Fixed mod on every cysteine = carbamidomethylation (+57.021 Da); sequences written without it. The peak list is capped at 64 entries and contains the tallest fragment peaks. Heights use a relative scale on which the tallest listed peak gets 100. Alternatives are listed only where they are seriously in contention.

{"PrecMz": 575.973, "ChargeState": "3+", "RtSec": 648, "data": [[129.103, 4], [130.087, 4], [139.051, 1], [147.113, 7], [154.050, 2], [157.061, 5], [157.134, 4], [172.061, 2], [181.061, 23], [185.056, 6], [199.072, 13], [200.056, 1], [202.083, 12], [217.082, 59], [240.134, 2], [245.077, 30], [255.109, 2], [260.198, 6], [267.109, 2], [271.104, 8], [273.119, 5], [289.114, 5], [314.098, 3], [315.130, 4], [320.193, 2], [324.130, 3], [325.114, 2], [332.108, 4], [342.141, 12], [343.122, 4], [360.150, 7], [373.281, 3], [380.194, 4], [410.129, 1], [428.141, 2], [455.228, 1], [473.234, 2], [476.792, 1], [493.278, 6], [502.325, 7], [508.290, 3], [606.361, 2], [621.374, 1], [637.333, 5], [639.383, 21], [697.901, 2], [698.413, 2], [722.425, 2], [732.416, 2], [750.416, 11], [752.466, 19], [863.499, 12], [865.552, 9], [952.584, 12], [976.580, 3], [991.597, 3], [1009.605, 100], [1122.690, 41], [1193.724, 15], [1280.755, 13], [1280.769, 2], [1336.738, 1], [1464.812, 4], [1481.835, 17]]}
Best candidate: DESNSAIGSLLHELLK - confident, 99%
Modified residues: none; Chemical formula: C74H124N20O27; Calculated monoisotopic mass: 1724.8945 Da; Protein match: Exonuclease (NCTC13094_00306, A0A377RM10); Species: Helicobacter pylori; Residues whose order the peaks leave open: D1-E2
Explained peaks:
- y1-H2O, 129.103
- y1-NH3, 130.087
- y1, 147.113
- int SN, 202.083
- a2, 217.082
- b2, 245.077
- int NSA-H2O, 255.109
- y2, 260.198
- int HE, 267.109
- int SNS-H2O, 271.104
- int NSA, 273.119
- int SNS, 289.114
- b3-H2O, 314.098
- y5²⁺, 320.193
- b3, 332.108
- int SNSA, 360.150
- y3, 373.281
- int LHE, 380.194
- b4-H2O, 428.141
- y8²⁺, 476.792
- int LLHE, 493.278
- y4, 502.325
- y5-H2O, 621.374
- y5, 639.383
- y13²⁺, 697.901
- y14-H2O²⁺, 732.416
- y6, 752.466
- y7, 865.552
- y8, 952.584
- y9-H2O, 991.597
- y9, 1009.605
- y10, 1122.690
- y11, 1193.724
- y12, 1280.755
- y14-NH3, 1464.812
- y14, 1481.835

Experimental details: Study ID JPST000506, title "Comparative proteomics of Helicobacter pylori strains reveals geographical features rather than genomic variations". Conditions of this sample: organism: Helicobacter pylori. Digested with trypsin.